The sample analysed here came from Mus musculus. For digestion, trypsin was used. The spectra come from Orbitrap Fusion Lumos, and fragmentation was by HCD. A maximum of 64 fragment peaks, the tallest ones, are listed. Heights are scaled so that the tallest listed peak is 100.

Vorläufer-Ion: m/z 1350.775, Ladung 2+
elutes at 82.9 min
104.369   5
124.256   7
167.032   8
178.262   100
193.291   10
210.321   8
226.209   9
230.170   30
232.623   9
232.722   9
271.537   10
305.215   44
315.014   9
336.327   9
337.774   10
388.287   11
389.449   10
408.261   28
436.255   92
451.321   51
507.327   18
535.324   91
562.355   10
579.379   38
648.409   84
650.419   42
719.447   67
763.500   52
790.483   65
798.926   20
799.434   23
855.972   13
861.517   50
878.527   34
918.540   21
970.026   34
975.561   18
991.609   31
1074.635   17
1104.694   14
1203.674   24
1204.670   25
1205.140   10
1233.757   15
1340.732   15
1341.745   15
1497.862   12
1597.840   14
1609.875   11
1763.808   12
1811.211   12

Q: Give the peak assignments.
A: 451.321 is y1 +K[TMTpro]; 579.379 is y2 +Q; 650.419 is y3 +A; 763.500 is y4 +L; 878.527 is y5 +D; 991.609 is y6 +L; 1104.694 is y7 +L; 1497.862 is y10 +HQQ; 436.255 is b1 +[TMTpro]-M; 535.324 is b2 +V; 648.409 is b3 +L; 719.447 is b4 +A; 790.483 is b5 +A; 861.517 is b6 +A; 918.540 is b7 +G; 975.561 is b8 +G; 1074.635 is b9 +V; 1203.674 is b10 +E; 1340.732 is b11 +H; 798.926 is b13^2+ +QQ; 562.355 is y2-NH3; 1609.875 is y11-NH3; 408.261 is a1; 507.327 is a2; 305.215 is cleaved tag; 799.434 is b13^2+ isotope; 1204.670 is b10 isotope; 1341.745 is b11 isotope

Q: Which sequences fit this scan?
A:
* [TMTpro]-MVLAAAGGVEHQQLLDLAQK[TMTpro] (prob. 99%)

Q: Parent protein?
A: Cytochrome b-c1 complex subunit 1, mitochondrial (Uqcrc1, Q9CZ13), residues 229 to 248.

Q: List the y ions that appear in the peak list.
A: y1, y2, y3, y4, y5, y6, y7 and y10.

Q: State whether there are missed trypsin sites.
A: None were missed.